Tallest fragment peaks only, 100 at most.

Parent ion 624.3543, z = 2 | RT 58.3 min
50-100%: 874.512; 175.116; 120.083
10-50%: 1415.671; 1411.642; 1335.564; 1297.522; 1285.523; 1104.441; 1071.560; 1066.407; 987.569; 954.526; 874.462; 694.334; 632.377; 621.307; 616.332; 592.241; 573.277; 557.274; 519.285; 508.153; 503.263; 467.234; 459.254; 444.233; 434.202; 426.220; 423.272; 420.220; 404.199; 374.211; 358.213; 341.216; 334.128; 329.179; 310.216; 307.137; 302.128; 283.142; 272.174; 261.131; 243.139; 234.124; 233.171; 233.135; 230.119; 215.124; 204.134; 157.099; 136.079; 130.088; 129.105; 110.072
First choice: M[+15.9949]LIEILVSSAR
Match confidence: secure, 99%
Next best: nothing close
Elemental formula: C54H98N14O17S | Monoisotopic mass: 1246.6955 Da | Mass error: -1.2 ppm | Share of listed intensity explained: 26% | Protein match: Cohesin subunit SA-3 (Stag3, O70576) | Location: 548-558 | Neutral mass: 1246.694 Da
Assigned peaks: 175.116 = y1 | 233.135 = a2 | 261.131 = b2 | 374.211 = b3 | 420.220 = y4 | 503.263 = b4 | 519.285 = y5 | 616.332 = b5 | 632.377 = y6 | 874.512 = y8 | 987.569 = y9

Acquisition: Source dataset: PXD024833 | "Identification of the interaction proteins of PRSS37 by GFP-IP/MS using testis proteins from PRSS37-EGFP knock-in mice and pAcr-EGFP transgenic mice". The sample under study is from Mus musculus. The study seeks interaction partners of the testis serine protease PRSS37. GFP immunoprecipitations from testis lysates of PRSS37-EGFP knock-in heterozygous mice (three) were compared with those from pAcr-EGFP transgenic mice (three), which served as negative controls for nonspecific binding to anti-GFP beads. Conditions of this sample: material: testis; genotype: PRSS37-EGFP knock-in heterozygous; extract: anti-GFP immunoprecipitation. The protease used was trypsin. The experiment used TripleTOF 5600 as its mass spectrometer.